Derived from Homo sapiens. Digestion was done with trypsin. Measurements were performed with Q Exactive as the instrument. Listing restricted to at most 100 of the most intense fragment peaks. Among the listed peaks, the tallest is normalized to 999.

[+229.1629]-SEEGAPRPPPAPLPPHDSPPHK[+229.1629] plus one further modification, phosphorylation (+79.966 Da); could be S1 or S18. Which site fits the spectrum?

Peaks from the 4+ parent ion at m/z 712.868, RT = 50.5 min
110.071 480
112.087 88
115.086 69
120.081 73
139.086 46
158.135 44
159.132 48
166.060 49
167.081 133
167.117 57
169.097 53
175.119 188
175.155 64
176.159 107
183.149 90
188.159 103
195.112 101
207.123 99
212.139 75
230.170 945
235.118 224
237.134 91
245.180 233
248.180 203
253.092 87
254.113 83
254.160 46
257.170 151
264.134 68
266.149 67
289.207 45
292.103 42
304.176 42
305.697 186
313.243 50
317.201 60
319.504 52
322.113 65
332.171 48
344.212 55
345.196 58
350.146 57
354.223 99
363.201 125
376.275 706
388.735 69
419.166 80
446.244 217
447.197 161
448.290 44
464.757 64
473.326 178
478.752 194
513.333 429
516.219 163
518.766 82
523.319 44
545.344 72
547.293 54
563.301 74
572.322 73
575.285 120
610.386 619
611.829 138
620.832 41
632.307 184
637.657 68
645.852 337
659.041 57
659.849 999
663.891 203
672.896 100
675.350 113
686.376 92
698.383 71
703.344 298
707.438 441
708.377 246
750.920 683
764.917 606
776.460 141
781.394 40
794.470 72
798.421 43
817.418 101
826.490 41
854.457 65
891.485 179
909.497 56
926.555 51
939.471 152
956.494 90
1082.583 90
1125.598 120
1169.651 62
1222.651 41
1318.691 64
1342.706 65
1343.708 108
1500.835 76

With the modification on S18 there is a fit to b(11)++ at 659.849, b(5)+ at 703.344 and b(13)++ at 764.917; with it on S1 there is not. Position of the modification: S18. Written out: [+229.1629]-SEEGAPRPPPAPLPPHDS[+79.9663]PPHK[+229.1629].

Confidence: almost certain
Marked peaks: 110.07 (H immonium) | 112.09 (R-NH3 immonium) | 167.12 (int(PP-CO)) | 169.10 (int(AP)) | 195.11 (int(PP)) | 207.12 (int(PH-CO)) | 230.17 (tag ion) | 235.12 (int(PH)) | 253.09 (int(HD)) | 254.16 (int(PR)) | 257.17 (y(2)++) | 266.15 (int(PPA)) | 289.21 (a(1)+) | 305.70 (y(3)++) | 317.20 (b(1)+) | 332.17 (int(PPH)) | 350.15 (int(PHD)) | 354.22 (y(4)++) | 363.20 (int(PPPA)) | 376.28 (y(1)+) | 388.74 (y(5)-H3PO4++) | 446.24 (b(2)+) | 447.20 (int(PPHD)) | 478.75 (b(7)++) | 513.33 (y(2)+) | 518.77 (b(8)-NH3++) | 547.29 (a(3)+) | 563.30 (y(8)-H3PO4++) | 575.29 (b(3)+) | 610.39 (y(3)+) | 611.83 (y(9)-H3PO4++) | 632.31 (b(4)+) | 659.85 (b(11)++) | 675.35 (a(5)+) | 703.34 (b(5)+) | 707.44 (y(4)+) | 708.38 (b(12)++) | 764.92 (b(13)++) | 776.46 (y(5)-H3PO4+) | 891.49 (y(6)-H3PO4+) | 939.47 (b(7)-NH3+) | 956.49 (b(7)+) | 1125.60 (y(8)-H3PO4+) | 1222.65 (y(9)-H3PO4+) | 1318.69 (b(11)+)